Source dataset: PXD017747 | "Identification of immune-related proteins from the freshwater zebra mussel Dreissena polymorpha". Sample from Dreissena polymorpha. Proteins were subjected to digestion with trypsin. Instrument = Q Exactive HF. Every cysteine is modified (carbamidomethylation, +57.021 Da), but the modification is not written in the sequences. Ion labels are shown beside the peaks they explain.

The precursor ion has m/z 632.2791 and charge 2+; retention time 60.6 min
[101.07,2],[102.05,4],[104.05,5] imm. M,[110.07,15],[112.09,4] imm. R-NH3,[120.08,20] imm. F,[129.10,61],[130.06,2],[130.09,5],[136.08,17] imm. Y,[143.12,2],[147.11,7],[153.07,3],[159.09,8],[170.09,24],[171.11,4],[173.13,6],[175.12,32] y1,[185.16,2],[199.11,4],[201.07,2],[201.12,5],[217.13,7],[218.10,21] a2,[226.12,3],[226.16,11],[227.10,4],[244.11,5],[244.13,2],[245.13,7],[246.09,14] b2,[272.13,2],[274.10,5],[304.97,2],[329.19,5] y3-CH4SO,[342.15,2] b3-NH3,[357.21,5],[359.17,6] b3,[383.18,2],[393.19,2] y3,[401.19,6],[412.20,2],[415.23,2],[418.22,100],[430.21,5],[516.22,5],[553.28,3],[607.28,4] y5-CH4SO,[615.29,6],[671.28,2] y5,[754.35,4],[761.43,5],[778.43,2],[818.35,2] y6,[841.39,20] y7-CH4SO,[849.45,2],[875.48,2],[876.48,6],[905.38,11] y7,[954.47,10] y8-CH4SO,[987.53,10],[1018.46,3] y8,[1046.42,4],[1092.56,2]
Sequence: NMISFYDM(ox)AR - 0.99
PTMs: oxidation on M8
Elemental formula: C54H82N14O17S2
Precursor mass error: +1.0 ppm
Cleavages seen: 6 of 9
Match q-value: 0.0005
Precursor neutral mass: 1262.544 Da